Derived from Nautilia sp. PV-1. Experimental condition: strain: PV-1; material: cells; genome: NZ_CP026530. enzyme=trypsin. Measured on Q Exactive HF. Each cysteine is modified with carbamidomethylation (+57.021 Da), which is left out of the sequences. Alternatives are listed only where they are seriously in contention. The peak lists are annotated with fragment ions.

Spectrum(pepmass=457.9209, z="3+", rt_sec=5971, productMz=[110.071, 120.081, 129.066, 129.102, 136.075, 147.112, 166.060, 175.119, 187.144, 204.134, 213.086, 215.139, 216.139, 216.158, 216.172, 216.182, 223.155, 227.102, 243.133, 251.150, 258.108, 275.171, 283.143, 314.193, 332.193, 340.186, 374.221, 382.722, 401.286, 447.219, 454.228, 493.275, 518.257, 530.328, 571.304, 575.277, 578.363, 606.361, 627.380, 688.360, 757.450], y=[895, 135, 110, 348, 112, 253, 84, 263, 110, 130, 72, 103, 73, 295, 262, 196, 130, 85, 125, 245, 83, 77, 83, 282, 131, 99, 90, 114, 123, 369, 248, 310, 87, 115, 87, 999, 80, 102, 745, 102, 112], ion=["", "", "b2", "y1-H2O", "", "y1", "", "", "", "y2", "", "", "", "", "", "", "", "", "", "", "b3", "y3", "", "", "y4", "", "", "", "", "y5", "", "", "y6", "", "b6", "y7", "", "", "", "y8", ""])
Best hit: AGEIVTIIGAN(deam)GAGK (very strong)
Elemental formula: C59H102N16O21; Intensity explained: 33%; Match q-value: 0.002; Residues whose order the peaks leave open: A1-G2, I4-T6